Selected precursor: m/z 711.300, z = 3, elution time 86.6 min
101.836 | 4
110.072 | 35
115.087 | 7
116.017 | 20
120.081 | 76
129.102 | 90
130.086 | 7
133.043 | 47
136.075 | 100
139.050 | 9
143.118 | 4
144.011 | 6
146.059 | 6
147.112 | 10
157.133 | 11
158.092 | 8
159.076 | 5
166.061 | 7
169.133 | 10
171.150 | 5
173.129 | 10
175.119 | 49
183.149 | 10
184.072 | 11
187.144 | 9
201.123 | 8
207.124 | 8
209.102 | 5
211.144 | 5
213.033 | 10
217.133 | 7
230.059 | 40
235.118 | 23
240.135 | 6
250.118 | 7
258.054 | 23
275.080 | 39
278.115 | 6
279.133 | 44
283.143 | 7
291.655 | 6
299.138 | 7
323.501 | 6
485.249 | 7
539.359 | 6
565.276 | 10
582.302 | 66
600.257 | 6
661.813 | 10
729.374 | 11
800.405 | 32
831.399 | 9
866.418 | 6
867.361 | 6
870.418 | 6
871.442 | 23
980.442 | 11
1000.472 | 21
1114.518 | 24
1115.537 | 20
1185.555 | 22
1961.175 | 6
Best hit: C[Carbamidomethyl]NYNC[Carbamidomethyl]PHANEAAFPFYR via the M+1 peak - tentative / C[Carbamidomethyl]NYN[Deamidated]C[Carbamidomethyl]PHANEAAFPFYR - doubtful
Species: Homo sapiens
Precursor neutral mass: 2130.878 Da (M+1 peak)
Fragment matches for the first candidate:
m/z 110.072: Imm-H
m/z 120.081: Imm-F
m/z 133.043: a(1)
m/z 136.075: Imm-Y
m/z 158.092: y(1)-NH3
m/z 175.119: y(1)
m/z 207.124: internal PH-CO
m/z 209.102: internal HA
m/z 235.118: internal PH
m/z 258.054: b(2)-NH3
m/z 275.080: b(2)
m/z 283.143: y(4)-NH3++
m/z 291.655: y(4)++
m/z 485.249: y(3)
m/z 565.276: y(4)-NH3
m/z 582.302: y(4)
m/z 661.813: y(11)++
m/z 729.374: y(5)
m/z 800.405: y(6)
m/z 871.442: y(7)
m/z 1000.472: y(8)
m/z 1114.518: y(9)
m/z 1185.555: y(10)

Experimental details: Taxonomy: Homo sapiens. Sample details: strain: primary human umbilical vein endothelial cells (HUVEC); material: cells; extract: nuclear protein fraction; treatment: untreated control; method: Q Exactive, data-dependent label-free. Proteins were cut into peptides with trypsin. Fragmentation method: HCD.